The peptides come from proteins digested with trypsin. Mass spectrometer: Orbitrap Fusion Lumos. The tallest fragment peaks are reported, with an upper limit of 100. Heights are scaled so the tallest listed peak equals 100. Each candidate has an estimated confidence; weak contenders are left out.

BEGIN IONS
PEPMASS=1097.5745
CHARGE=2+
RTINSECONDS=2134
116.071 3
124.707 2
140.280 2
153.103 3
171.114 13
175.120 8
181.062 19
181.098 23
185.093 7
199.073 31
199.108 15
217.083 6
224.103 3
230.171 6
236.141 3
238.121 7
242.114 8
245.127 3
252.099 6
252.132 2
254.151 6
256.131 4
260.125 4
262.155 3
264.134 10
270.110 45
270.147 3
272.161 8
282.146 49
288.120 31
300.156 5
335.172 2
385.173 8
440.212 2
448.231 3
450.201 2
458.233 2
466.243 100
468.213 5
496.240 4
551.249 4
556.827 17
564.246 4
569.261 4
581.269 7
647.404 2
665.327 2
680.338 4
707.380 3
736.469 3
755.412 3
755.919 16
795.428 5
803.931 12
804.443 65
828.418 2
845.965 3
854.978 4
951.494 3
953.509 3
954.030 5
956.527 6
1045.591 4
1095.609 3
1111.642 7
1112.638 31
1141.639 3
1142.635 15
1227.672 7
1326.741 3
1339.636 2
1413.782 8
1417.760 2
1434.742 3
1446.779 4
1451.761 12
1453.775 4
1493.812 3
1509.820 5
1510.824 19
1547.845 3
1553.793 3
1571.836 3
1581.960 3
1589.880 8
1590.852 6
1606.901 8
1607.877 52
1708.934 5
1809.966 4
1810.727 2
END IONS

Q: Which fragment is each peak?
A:
  466.24 y4
  804.44 y12^2
  1607.88 y12
  282.15 internal PPS
  270.11 b3-H2O
  199.07 b2-H2O
  288.12 b3
  1112.64 y7
  181.10 internal PT-H2O
  1510.82 y11
  755.92 y11^2
  199.11 internal PT
  171.11 internal PT-CO
  264.13 internal PPS-H2O
  1413.78 y10
  1589.88 y12-H2O
  385.17 b4
  175.12 y1
  238.12 internal SAP-H2O
  1227.67 y8
  581.27 y5
  185.09 internal PS
  217.08 b2
  1590.85 y12-NH3
  954.03 y15^2
  300.16 internal PTT
  795.43 y12-H2O^2
  1708.93 y13
  468.21 b5-H2O
  496.24 internal PPSVD
  854.98 y13^2
  256.13 internal SAP
  569.26 b6-H2O
  680.34 y6
  1809.97 y14
  260.13 a3
  564.25 y5-NH3
  245.13 y2-NH3
  1095.61 y7-NH3
  1326.74 y9
  270.15 internal APT
  262.16 y2
  845.97 y13-H2O^2
  707.38 y10^2
  1493.81 y11-NH3
  448.23 y4-H2O
  647.40 internal VDK[TMTpro]

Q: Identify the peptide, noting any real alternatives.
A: [Acetyl]-SSAPTTPPSVDK[TMTpro]VDGFSR
Conf.: high, 99%
Alternatives: none

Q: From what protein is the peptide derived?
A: Serine/threonine-protein phosphatase 2A 56 kDa regulatory subunit epsilon isoform (Ppp2r5e, Q61151), residues 2 to 19.

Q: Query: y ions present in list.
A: y1, y2, y4, y5, y6, y7, y8, y9, y10, y11, y12, y13, y14 and y15.